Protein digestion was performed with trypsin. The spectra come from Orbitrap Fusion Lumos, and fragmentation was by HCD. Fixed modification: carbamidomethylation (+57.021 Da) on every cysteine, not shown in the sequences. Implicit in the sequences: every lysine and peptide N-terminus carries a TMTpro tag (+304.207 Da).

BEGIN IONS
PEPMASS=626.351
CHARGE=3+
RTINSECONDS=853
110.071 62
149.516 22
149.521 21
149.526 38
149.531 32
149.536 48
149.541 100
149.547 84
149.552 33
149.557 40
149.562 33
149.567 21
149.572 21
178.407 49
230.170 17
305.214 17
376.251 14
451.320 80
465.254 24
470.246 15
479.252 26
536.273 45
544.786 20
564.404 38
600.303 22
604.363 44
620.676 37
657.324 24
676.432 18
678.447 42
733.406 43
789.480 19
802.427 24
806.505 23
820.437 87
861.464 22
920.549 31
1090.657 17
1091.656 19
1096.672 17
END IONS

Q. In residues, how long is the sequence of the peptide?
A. Residue count: 11.

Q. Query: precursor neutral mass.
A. 1876.031 Da. Working: subtract the proton mass 1.00728 from the m/z, then multiply by 3.

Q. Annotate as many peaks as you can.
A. immonium H (110.071), whole tag (305.214), b1+ (376.251), y1+ (451.320), b6-H2O++ (470.246), b6++ (479.252), b7++ (536.273), y2+ (564.404), b8++ (600.303), b3+ (604.363), prec-NH3+++ (620.676), b9++ (657.324), y3+ (678.447), b4+ (733.406), y4-NH3+ (789.480), b5-H2O+ (802.427), y4+ (806.505), b5+ (820.437), y5+ (920.549)

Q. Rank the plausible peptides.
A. ALDESHNQNLK
Estimated confidence: near certain
Competing matches: n/a